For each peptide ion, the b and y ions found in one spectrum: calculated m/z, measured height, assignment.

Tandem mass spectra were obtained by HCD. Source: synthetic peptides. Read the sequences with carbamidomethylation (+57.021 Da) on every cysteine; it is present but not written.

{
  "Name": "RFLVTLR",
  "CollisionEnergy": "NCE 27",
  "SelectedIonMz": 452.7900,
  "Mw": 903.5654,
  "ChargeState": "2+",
  "moz": [175.1190, 288.2030, 304.1768, 309.1921, 389.2507, 417.2609, 488.3191, 516.3293, 601.4032, 617.3770, 730.4610, 748.4716],
  "relInt": [100, 3, 3, 2, 6, 5, 15, 27, 29, 45, 65, 74],
  "ion": ["y1", "y2", "b2", "b5 2+", "y3", "b3", "y4", "b4", "y5", "b5", "b6", "y6"]
}

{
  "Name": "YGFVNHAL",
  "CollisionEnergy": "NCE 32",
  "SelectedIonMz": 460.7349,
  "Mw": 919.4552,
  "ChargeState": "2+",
  "moz": [132.1019, 203.1390, 221.0921, 340.1979, 350.6925, 368.1605, 454.2408, 553.3093, 581.2719, 700.3777, 757.3992],
  "relInt": [100, 46, 58, 66, 11, 14, 53, 34, 8, 52, 86],
  "ion": ["y1", "y2", "b2", "y3", "y6 2+", "b3", "y4", "y5", "b5", "y6", "y7"]
}

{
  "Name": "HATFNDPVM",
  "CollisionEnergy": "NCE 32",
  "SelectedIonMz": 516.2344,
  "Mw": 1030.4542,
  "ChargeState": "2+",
  "moz": [150.0583, 209.1033, 249.1267, 286.1348, 310.1510, 343.6483, 346.1795, 392.1747, 457.2194, 571.2623, 686.2892, 783.3420, 882.4105],
  "relInt": [27, 16, 6, 5, 7, 6, 4, 13, 4, 19, 100, 7, 7],
  "ion": ["y1", "b2", "y2", "b5 2+", "b3", "b6 2+", "y3", "b7 2+", "b4", "b5", "b6", "b7", "b8"]
}

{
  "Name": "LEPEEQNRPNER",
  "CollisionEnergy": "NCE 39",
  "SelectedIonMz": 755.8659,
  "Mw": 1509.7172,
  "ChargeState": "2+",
  "moz": [175.1190, 243.1339, 304.1616, 457.2336, 515.2573, 521.7549, 634.8026, 699.3239, 996.4745, 1268.5978, 1336.6128],
  "relInt": [43, 12, 7, 14, 50, 21, 100, 7, 3, 3, 2],
  "ion": ["y1", "b2", "y2", "y7 2+", "y4", "y8 2+", "y10 2+", "y11 2+", "b8", "y10", "b11"]
}

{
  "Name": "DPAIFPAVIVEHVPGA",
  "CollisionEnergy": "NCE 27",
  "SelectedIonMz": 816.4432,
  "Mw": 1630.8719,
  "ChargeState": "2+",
  "moz": [213.0870, 244.1292, 284.1241, 343.1976, 397.2082, 480.2565, 544.2766, 544.8086, 609.2991, 618.3428, 641.3293, 645.3481, 694.8823, 708.3675, 712.3665, 758.9297, 811.4349, 821.4516, 920.5200, 924.5189, 991.5571, 1088.6099, 1152.6299, 1235.6783, 1289.6888, 1348.7623, 1388.7573, 1419.7994],
  "relInt": [12, 37, 100, 2, 74, 4, 60, 7, 2, 11, 2, 3, 6, 3, 1, 1, 4, 5, 2, 2, 3, 58, 1, 40, 3, 4, 8, 1],
  "ion": ["b2", "y3", "b3", "y4", "b4", "y5", "b5", "y11 2+", "y6", "y12 2+", "b6", "b12 2+", "b13 2+", "y7", "b7", "y15 2+", "b8", "y8", "y9", "b9", "y10", "y11", "b11", "y12", "b12", "y13", "b13", "y14"]
}

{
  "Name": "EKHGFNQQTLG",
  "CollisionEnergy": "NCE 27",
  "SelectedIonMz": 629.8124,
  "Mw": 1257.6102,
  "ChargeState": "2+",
  "moz": [189.1234, 258.1448, 290.1711, 395.2037, 418.2296, 421.2012, 452.2252, 485.2305, 535.7543, 565.2911, 592.2964, 599.2936, 713.3365, 841.3951, 969.4537, 1001.4799, 1070.5013],
  "relInt": [29, 13, 22, 7, 6, 7, 4, 30, 100, 7, 76, 10, 12, 18, 30, 19, 14],
  "ion": ["y2", "b2", "y3", "b3", "y4", "b7 2+", "b4", "b8 2+", "b9 2+", "y10 2+", "b10 2+", "b5", "b6", "b7", "b8", "y9", "b9"]
}

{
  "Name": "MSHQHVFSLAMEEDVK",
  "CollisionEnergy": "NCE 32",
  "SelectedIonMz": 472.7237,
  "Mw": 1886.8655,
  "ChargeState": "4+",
  "moz": [147.1128, 246.1812, 311.1317, 318.8132, 360.6660, 361.2082, 375.6706, 411.1891, 434.2001, 477.7162, 484.1973, 490.2508, 511.2472, 534.2582, 569.7767, 619.2933, 621.2562, 635.2970, 720.3246, 750.3339, 821.3710, 835.4037, 867.3930, 954.4250, 1067.5092, 1138.5463],
  "relInt": [49, 82, 8, 2, 26, 17, 7, 2, 37, 100, 6, 43, 20, 32, 39, 91, 24, 2, 21, 40, 6, 2, 8, 13, 3, 3],
  "ion": ["y1", "y2", "b5 2+", "b8 3+", "b6 2+", "y3", "y6 2+", "y7 2+", "b7 2+", "b8 2+", "b4", "y4", "y9 2+", "b9 2+", "b10 2+", "y5", "b5", "b11 2+", "b6", "y6", "y7", "y14 2+", "b7", "b8", "b9", "b10"]
}

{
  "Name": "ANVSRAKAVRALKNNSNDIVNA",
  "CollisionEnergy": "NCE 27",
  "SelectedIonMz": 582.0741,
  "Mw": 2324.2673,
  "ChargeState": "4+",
  "moz": [186.0873, 204.0979, 303.1663, 527.3174, 576.3235, 599.0063, 619.3780, 637.3487, 675.0434, 683.4255, 708.0662, 714.0697, 746.0805, 797.4684, 898.0059, 955.5194, 1012.0614],
  "relInt": [5, 31, 2, 2, 4, 3, 4, 63, 100, 1, 53, 3, 21, 2, 1, 4, 3],
  "ion": ["b2", "y2", "y3", "b10 2+", "y16 3+", "b17 3+", "b12 2+", "b18 3+", "b19 3+", "b13 2+", "b20 3+", "y20 3+", "b21 3+", "b15 2+", "b17 2+", "b18 2+", "b19 2+"]
}

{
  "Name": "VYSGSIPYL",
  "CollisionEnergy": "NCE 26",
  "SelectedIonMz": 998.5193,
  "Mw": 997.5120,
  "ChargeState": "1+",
  "moz": [263.1390, 295.1652, 350.1711, 392.2180, 407.1925, 494.2245, 505.3021, 607.3086, 704.3614, 736.3876],
  "relInt": [4, 7, 1, 100, 3, 14, 8, 29, 1, 4],
  "ion": ["b2", "y2", "b3", "y3", "b4", "b5", "y4", "b6", "b7", "y7"]
}